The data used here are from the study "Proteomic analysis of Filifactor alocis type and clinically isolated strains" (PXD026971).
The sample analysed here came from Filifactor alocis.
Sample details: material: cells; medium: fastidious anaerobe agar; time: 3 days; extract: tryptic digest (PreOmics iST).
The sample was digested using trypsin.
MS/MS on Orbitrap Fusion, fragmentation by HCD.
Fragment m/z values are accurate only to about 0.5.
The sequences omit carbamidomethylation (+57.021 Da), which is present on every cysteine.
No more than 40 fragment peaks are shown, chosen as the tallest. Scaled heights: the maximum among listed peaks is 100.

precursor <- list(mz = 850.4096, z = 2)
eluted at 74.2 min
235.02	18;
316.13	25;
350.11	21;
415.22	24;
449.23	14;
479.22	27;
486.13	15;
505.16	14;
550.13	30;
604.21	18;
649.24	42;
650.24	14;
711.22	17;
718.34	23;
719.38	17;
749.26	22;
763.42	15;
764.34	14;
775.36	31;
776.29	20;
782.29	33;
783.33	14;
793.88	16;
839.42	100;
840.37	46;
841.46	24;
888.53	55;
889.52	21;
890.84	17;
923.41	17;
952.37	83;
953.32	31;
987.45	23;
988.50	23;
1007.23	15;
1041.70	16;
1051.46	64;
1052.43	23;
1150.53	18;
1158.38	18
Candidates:
- AYDEAVVIGPM[Oxidation]IM[Oxidation]MK | 40%
- AYDEAVVIGPMIM[Oxidation]M[Oxidation]K | 30%
- AYDEAVVIGPM[Oxidation]IMM[Oxidation]K | 30%
Protein: Ferredoxin--NADP+ reductase, subunit alpha (HMPREF0389_00043, D6GR39) | Taxon: Filifactor alocis | Precursor neutral mass: 1698.805 Da
Fragment ions (first sequence): {"782.29": "y6+", "839.42": "y7+", "952.37": "y8+", "1051.46": "y9+", "1150.53": "y10+", "235.02": "b2+", "350.11": "b3+", "479.22": "b4+", "550.13": "b5+", "649.24": "b6+", "987.45": "a10+", "650.24": "b6+ isotope", "783.33": "y6+ isotope", "840.37": "y7+ isotope", "953.32": "y8+ isotope", "1052.43": "y9+ isotope"}